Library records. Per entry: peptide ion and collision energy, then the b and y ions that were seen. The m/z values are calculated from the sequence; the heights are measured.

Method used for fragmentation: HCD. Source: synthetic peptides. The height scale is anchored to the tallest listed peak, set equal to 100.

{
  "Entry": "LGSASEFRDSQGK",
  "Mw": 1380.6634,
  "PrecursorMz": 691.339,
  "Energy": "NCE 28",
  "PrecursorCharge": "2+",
  "msms": {"147.113": [18, "y1"], "171.113": [17, "b2"], "204.134": [50, "y2"], "258.145": [21, "b3"], "329.182": [8, "b4"], "332.193": [9, "y3"], "416.214": [4, "b5"], "419.225": [52, "y4"], "527.252": [23, "y9++"], "534.252": [14, "y5"], "545.257": [4, "b6"], "562.770": [33, "y10++"], "606.286": [76, "y11++"], "618.286": [1, "b12++"], "634.797": [100, "y12++"], "690.353": [15, "y6"], "837.421": [34, "y7"], "848.426": [8, "b8"], "963.453": [54, "b9"], "966.464": [25, "y8"], "1050.485": [11, "b10"], "1053.496": [52, "y9"], "1124.533": [13, "y10"], "1178.544": [41, "b11"], "1211.565": [11, "y11"], "1235.565": [20, "b12"], "1268.587": [11, "y12"]}
}

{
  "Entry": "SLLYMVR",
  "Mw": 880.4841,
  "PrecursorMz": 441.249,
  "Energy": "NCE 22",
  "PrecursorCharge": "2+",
  "msms": {"175.119": [3, "y1"], "201.123": [44, "b2"], "314.207": [12, "b3"], "341.191": [11, "y5++"], "405.228": [18, "y3"], "568.291": [57, "y4"], "681.375": [100, "y5"]}
}

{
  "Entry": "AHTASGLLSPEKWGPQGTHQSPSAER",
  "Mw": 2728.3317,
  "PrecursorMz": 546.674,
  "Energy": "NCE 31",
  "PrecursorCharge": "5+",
  "msms": {"175.119": [8, "y1"], "188.103": [1, "y3++"], "209.103": [18, "b2"], "280.145": [10, "y5++"], "304.162": [2, "y2"], "310.151": [7, "b3"], "319.666": [5, "b7++"], "323.661": [1, "y6++"], "375.199": [2, "y3"], "376.208": [4, "b8++"], "381.188": [3, "b4"], "387.691": [2, "y7++"], "419.725": [8, "b9++"], "432.209": [2, "y12+++"], "451.216": [1, "y13+++"], "456.220": [9, "y8++"], "462.231": [6, "y4"], "468.220": [4, "b5"], "506.744": [2, "y9++"], "525.242": [36, "b6"], "535.255": [8, "y10++"], "555.941": [15, "y15+++"], "559.283": [37, "y5"], "598.955": [9, "y16+++"], "599.284": [10, "y11++"], "631.306": [100, "y17+++"], "638.326": [90, "b7"], "646.315": [26, "y6"], "647.810": [20, "y12++"], "660.317": [71, "y18+++"], "676.321": [42, "y13++"], "698.012": [5, "y19+++"], "718.370": [1, "b14++"], "751.410": [16, "b8"], "769.361": [34, "y14++"], "774.374": [12, "y7"], "833.408": [13, "y15++"], "838.442": [2, "b9"], "897.930": [5, "y16++"], "911.433": [4, "y8"], "946.456": [2, "y17++"], "1012.481": [1, "y9"], "1069.502": [3, "y10"], "1351.635": [1, "y13"]}
}

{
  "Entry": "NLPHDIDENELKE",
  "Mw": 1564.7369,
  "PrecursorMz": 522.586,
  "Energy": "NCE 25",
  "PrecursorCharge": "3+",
  "msms": {"148.060": [10, "y1"], "228.134": [15, "b2"], "276.155": [8, "y2"], "289.140": [1, "b5++"], "316.666": [2, "y5++"], "345.682": [1, "b6++"], "381.187": [1, "y6++"], "389.239": [10, "y3"], "403.196": [1, "b7++"], "438.701": [1, "y7++"], "467.717": [1, "b8++"], "518.282": [6, "y4"], "524.738": [1, "b9++"], "577.273": [2, "b5"], "589.260": [1, "b10++"], "621.286": [6, "y10++"], "632.325": [9, "y5"], "669.812": [100, "y11++"], "690.357": [1, "b6"], "726.354": [4, "y12++"], "761.368": [4, "y6"], "805.384": [2, "b7"], "876.395": [4, "y7"], "934.427": [2, "b8"], "989.479": [1, "y8"], "1048.469": [1, "b9"], "1104.505": [4, "y9"], "1177.512": [1, "b10"], "1290.596": [1, "b11"]}
}

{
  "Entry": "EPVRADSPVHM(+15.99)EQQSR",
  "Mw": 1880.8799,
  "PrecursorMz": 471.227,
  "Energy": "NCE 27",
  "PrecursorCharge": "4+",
  "msms": {"175.119": [4, "y1"], "195.608": [1, "y3++"], "262.151": [14, "y2"], "326.171": [1, "b3"], "376.514": [25, "y9+++"], "378.188": [1, "b7++"], "390.210": [25, "y3"], "397.677": [3, "y6++"], "405.524": [5, "y10+++"], "443.867": [1, "y11+++"], "466.206": [44, "y7++"], "515.740": [19, "y8++"], "518.268": [8, "y4"], "519.579": [100, "y13+++"], "540.919": [1, "b14+++"], "552.602": [13, "y14+++"], "564.267": [91, "y9++"], "584.953": [7, "y15+++"], "607.783": [60, "y10++"], "647.311": [9, "y5"], "665.296": [15, "y11++"], "682.817": [3, "b12++"], "700.815": [6, "y12++"], "794.346": [10, "y6"], "931.405": [5, "y7"], "1030.474": [1, "y8"]}
}

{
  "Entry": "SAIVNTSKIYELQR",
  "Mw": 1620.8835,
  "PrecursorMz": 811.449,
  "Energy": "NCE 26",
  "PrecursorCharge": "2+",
  "msms": {"159.076": [16, "b2"], "175.119": [31, "y1"], "272.160": [100, "b3"], "303.178": [8, "y2"], "371.229": [29, "b4"], "416.262": [26, "y3"], "485.272": [8, "b5"], "545.304": [16, "y4"], "569.317": [12, "y9++"], "586.320": [13, "b6"], "626.338": [51, "y10++"], "675.872": [68, "y11++"], "732.414": [41, "y12++"], "821.452": [48, "y6"], "914.531": [14, "b9"], "949.547": [25, "y7"], "1036.579": [40, "y8"], "1137.626": [30, "y9"], "1251.669": [63, "y10"], "1350.738": [24, "y11"]}
}

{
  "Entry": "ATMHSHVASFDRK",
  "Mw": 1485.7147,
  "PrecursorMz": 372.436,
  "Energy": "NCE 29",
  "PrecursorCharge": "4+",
  "msms": {"147.113": [10, "y1"], "152.111": [31, "y2++"], "173.092": [30, "b2"], "303.214": [18, "y2"], "326.674": [19, "y5++"], "357.168": [15, "b10+++"], "362.193": [23, "y6++"], "382.679": [13, "b7++"], "395.204": [58, "y10+++"], "411.727": [16, "y7++"], "418.241": [15, "y3"], "438.884": [47, "y11+++"], "472.566": [33, "y12+++"], "480.257": [9, "y8++"], "523.773": [30, "y9++"], "565.309": [30, "y4"], "592.302": [65, "y10++"], "652.341": [94, "y5"], "665.282": [11, "b6"], "723.378": [100, "y6"], "822.447": [19, "y7"]}
}

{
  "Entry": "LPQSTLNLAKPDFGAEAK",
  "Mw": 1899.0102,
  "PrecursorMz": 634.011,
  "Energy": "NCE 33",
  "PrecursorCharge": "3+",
  "msms": {"147.113": [40, "y1"], "211.144": [26, "b2"], "218.150": [34, "y2"], "339.203": [10, "b3"], "417.703": [22, "y8++"], "475.251": [5, "y5"], "481.751": [5, "y9++"], "527.282": [5, "b5"], "622.320": [32, "y6"], "630.833": [9, "y12++"], "687.375": [9, "y13++"], "737.899": [12, "y14++"], "754.409": [15, "b7"], "781.415": [49, "y15++"], "834.399": [100, "y8"], "845.444": [27, "y16++"], "893.970": [14, "y17++"], "962.494": [17, "y9"], "1033.531": [16, "y10"]}
}

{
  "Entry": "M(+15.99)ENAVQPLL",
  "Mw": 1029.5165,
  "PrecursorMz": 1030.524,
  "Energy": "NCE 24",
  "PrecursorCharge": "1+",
  "msms": {"245.186": [4, "y2"], "277.085": [4, "b2"], "342.239": [11, "y3"], "391.128": [5, "b3"], "462.165": [25, "b4"], "470.297": [42, "y4"], "561.234": [46, "b5"], "569.366": [3, "y5"], "640.403": [2, "y6"], "689.292": [100, "b6"], "754.446": [3, "y7"], "786.345": [3, "b7"], "899.429": [15, "b8"]}
}